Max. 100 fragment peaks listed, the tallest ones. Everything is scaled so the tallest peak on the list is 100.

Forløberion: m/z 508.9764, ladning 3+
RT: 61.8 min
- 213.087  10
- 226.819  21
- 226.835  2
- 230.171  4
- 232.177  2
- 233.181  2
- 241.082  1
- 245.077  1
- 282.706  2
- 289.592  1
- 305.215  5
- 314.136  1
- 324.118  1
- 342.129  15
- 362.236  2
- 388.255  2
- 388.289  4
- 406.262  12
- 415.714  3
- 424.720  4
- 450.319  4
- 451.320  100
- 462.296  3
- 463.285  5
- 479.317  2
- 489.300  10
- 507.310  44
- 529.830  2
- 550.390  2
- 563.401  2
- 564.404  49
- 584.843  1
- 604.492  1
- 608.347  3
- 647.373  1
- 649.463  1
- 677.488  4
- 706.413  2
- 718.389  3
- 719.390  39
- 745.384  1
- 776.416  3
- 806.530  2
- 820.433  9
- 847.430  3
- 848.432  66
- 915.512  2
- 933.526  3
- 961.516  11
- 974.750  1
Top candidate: [TMTpro]-TTPDELIK[TMTpro] (prob. 99%)
Formula: C56[13C]14H119N11[15N]4O21; Bonds covered: 6 of 7; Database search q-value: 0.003; From protein: Putative sun protein (sun, Q6MNX6); Position in protein: 153-160; Species: Bdellovibrio bacteriovorus; Order taken from the database: P3-D4
Fragment matches:
451.320 y1
848.432 b5
564.404 y2
507.310 b2
719.390 b4
342.129 PDE internal
406.262 b1
961.516 b6
489.300 b2-H2O
213.087 PD internal
820.433 a5
305.215 cleaved tag
677.488 y3
933.526 a6
479.317 a2
282.706 y2++
806.530 y4
245.077 DE internal
314.136 TPD internal
324.118 PDE-H2O internal

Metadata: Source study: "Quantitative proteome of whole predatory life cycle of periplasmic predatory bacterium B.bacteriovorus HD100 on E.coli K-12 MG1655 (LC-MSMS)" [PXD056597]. Organism(s): Bdellovibrio bacteriovorus HD100. Digestion enzyme: trypsin. The measurements were made on Orbitrap Fusion Lumos.